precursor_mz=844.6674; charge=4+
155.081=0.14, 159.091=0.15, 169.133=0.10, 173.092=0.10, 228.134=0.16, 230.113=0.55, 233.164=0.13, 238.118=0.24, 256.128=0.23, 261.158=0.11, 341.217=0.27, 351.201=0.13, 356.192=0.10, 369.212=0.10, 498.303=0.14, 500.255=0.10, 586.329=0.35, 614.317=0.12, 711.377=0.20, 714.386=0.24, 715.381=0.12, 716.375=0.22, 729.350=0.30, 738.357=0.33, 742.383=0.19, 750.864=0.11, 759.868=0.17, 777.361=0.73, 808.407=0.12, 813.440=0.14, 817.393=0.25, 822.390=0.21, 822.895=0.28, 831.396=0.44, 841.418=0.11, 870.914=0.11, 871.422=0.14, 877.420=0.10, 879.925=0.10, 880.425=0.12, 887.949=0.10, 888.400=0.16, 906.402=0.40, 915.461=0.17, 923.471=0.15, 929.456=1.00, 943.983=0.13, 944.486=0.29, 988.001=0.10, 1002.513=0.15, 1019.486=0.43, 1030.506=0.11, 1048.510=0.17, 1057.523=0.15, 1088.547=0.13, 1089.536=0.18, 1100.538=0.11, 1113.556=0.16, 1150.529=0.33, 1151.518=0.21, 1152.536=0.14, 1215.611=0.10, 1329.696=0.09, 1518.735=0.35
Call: RLIDYGFHGPTMSWPVPGTLMIEPTESESK (good)
Modifications: none
Monoisotopic mass: 3374.6315 Da
Mass error: +2.7 ppm
Backbone bonds with an ion: 10 of 29
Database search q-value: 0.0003
Assignments:
| m/z | ion |
|---|---|
| 777.361 | y_7 |
| 906.402 | y_8 |
| 1019.486 | y_9 |
| 1150.529 | y_10 |
| 1518.735 | y_14 |
| 759.868 | y_14^2 |
| 498.303 | b_4 |
| 1002.513 | b_8 |
| 738.357 | b_13^2 |
| 831.396 | b_14^2 |
| 879.925 | b_15^2 |
| 929.456 | b_16^2 |
| 1113.556 | b_20^2 |
| 173.092 | y_3-18^2 |
| 888.400 | y_8-18 |
| 750.864 | y_14-18^2 |
| 729.350 | b_13-18^2 |
| 822.390 | b_14-18^2 |
| 870.914 | b_15-18^2 |
| 1048.510 | b_19-17^2 |
| 155.081 | internal-GP |
| 238.118 | internal-GPT-18 |
| 256.128 | internal-GPT |
| 351.201 | internal-PVPG |
| 369.212 | internal-PGTL |
| 500.255 | internal-PGTLM |
| 159.091 | imm. W |
| 822.895 | b_14-18^2 isotope |
| 871.422 | b_15-18^2 isotope |
| 880.425 | b_15^2 isotope |

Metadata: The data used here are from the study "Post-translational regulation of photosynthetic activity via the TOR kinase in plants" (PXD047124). organism=Nicotiana benthamiana. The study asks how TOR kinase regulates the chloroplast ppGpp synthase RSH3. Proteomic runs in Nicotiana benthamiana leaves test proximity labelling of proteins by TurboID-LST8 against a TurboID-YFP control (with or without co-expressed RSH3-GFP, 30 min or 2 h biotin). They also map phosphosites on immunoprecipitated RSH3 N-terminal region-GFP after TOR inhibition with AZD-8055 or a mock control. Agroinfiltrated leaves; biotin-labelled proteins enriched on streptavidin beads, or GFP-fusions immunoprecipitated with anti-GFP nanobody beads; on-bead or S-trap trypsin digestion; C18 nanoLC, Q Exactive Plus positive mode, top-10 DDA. Recorded for this sample: material: leaf; treatment: vehicle (DMSO). Proteins were proteolysed with trypsin. Fragmentation was carried out by HCD.